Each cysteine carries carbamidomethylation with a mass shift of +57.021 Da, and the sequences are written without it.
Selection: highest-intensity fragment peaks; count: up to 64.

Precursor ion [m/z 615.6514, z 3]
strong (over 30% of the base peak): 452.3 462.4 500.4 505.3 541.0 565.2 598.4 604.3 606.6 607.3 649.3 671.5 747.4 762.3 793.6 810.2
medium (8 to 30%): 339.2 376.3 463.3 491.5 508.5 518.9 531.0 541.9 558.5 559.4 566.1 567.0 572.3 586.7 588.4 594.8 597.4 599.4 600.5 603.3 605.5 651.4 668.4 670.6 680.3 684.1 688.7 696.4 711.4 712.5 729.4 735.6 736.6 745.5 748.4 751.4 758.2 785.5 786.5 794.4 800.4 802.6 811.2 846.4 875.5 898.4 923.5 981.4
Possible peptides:
* LQAEVEDLTVELETQK - 99%
Monoisotopic mass: 1843.9415 Da; Mass error: -4.9 ppm; Cleavages seen: 8 of 15; Protein's organism: Magallana gigas
Peak labels: {"376.3": "y3", "500.4": "b9++", "505.3": "y4", "531.0": "y9++", "541.0": "b10-H2O++", "588.4": "y10++", "729.4": "y6-H2O", "735.6": "b13++", "747.4": "y6", "748.4": "y6 13C", "785.5": "b7", "802.6": "y14++", "846.4": "y7", "898.4": "b8"}

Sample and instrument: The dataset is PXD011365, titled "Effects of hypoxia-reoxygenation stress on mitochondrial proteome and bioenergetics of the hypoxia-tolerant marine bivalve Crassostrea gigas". The origin of the sample is Magallana gigas. Sample conditions: material: gill mitochondria; extract: phosphoprotein-enriched mitochondrial proteins. The proteins had been digested by trypsin. MS2 resolution: low (0.5 m/z tolerance).